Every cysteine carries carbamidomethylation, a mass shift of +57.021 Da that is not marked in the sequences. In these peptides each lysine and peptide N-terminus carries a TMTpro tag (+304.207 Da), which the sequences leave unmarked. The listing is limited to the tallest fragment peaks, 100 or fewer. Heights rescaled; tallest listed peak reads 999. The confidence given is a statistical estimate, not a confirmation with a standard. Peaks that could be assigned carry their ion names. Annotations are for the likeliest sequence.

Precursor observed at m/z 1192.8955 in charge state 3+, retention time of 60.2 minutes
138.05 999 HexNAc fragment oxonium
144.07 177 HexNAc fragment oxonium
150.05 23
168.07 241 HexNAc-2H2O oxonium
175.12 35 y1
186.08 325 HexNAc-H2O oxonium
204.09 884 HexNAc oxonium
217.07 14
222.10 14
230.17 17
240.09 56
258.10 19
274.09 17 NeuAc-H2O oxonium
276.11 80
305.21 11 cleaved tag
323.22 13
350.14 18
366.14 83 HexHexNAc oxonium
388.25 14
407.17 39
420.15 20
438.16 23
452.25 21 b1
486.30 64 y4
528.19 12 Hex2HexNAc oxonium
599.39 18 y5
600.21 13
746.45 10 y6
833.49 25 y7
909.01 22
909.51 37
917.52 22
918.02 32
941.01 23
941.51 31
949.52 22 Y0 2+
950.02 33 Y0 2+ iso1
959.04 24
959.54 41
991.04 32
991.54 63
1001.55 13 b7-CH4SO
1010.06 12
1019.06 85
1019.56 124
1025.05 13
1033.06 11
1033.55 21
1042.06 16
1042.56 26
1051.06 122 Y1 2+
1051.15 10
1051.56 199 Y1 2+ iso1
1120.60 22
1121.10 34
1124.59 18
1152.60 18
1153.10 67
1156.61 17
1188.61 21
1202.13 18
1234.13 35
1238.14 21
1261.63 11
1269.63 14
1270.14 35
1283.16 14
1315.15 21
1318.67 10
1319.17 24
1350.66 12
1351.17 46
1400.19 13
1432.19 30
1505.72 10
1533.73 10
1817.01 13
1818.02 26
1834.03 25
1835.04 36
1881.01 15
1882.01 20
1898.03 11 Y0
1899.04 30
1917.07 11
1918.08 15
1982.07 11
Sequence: M(ox)IENGSLSFLPTLR, glycosylated (about 1679 Da of glycan, composition uncertain) (90%)
Measured neutral mass: 3575.665 Da

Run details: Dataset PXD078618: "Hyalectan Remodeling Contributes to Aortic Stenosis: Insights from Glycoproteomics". This sample is of Homo sapiens origin. Glycoproteomic profiling of human aortic valve leaflets to study extracellular matrix and proteoglycan (hyalectan) remodeling in calcific aortic valve disease. Control valves from transplant donors were compared with noncalcified and calcified regions of diseased valves, multiplexed by TMTpro labelling with a pooled reference channel. Experimental condition: material: aortic valve leaflet; extract: guanidine HCl extract, glycopeptide enriched (HILIC-Z); multiplexed groups: control valve, noncalcified and calcified regions of diseased valve, pooled reference. enzyme=trypsin. Data were collected with HCD fragmentation on Orbitrap Ascend.